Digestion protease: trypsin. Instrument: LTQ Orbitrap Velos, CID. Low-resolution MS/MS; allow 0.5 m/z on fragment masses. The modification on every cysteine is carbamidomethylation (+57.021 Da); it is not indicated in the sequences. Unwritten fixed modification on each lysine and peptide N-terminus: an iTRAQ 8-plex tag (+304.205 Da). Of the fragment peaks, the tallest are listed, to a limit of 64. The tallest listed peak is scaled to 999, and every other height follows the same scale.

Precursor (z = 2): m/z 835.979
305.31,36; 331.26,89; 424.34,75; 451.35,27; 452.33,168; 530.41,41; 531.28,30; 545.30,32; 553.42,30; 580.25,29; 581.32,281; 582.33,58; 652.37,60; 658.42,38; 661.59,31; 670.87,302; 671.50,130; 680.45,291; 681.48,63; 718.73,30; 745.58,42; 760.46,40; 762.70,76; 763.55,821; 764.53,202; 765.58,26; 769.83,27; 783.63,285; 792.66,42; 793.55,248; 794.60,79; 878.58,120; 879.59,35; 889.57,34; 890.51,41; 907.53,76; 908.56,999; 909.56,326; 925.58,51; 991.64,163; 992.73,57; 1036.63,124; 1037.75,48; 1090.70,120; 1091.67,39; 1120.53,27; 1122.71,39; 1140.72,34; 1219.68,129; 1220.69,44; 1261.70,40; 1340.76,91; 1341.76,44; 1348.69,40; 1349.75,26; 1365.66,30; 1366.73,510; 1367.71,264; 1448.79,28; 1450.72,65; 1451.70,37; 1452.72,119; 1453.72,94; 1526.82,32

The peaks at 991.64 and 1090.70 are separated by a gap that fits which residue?
The interval measures 99.06 and matches valine (V), residue mass 99.07.

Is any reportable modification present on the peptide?
No.

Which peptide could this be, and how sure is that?
FEVLDKPQS (firm)

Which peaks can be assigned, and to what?
b5 908.56 | y4 763.55 | b5 isotope 909.56 | b6++ 670.87 | b3 680.45 | b8++ 783.63 | b2 581.32 | b4 793.55 | y4 isotope 764.53 | b1 452.33 | y6 991.64 | y8 1219.68 | y5 878.58 | y7 1090.70 | b6 1340.76 | y3 331.26 | b4 isotope 794.60 | a1 424.34 | b3 isotope 681.48 | a3 652.37 | b2 isotope 582.33 | y6 isotope 992.73 | b6 isotope 1341.76 | y8 isotope 1220.69 | y4-H2O 745.58 | b5-H2O 890.51 | y7 isotope 1091.67 | y5 isotope 879.59 | a2 553.42

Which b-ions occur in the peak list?
b1, b2, b3, b4, b5, b6 and b8.